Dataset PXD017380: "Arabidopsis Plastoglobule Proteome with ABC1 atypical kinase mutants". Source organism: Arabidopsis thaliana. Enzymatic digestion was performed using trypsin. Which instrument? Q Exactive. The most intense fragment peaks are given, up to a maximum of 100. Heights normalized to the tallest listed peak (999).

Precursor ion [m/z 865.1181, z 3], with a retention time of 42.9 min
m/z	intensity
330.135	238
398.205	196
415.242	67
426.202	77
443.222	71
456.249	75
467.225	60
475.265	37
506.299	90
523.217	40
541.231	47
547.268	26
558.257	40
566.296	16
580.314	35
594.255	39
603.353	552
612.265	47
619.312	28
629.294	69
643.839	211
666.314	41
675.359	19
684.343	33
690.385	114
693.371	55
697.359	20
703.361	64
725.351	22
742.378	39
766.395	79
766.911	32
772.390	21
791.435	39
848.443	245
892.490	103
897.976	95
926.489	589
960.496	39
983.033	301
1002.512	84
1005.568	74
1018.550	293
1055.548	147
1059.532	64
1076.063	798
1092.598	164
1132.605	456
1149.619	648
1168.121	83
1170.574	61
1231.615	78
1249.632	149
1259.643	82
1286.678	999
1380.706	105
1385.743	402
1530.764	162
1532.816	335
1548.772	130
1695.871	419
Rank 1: SGNALDALGVYFVHGSLTTSPPVYK - high, 99%
Mods: none | Theoretical neutral mass: 2592.3224 Da | Matched intensity: 77%
Fragment ions:
y4	506.299
y5 +P	603.353
y6 +S	690.385
y7 +T	791.435
y8 +T	892.490
y9 +L	1005.568
y10 +S	1092.598
y11 +G	1149.619
y12 +H	1286.678
y12^2	643.839
y13 +V	1385.743
y13^2	693.371
y14 +F	1532.816
y14^2	766.911
y15 +Y	1695.871
y15^2	848.443
y16^2 +V	897.976
y17^2 +G	926.489
y18^2 +L	983.033
y19^2 +A	1018.550
y20^2 +D	1076.063
y21^2 +L	1132.605
y22^2 +A	1168.121
b5	443.222
b6 +D	558.257
b7 +A	629.294
b8 +L	742.378
b5-NH3	426.202
b6-NH3	541.231
b7-NH3	612.265
b8-NH3	725.351
internal YFVH	547.268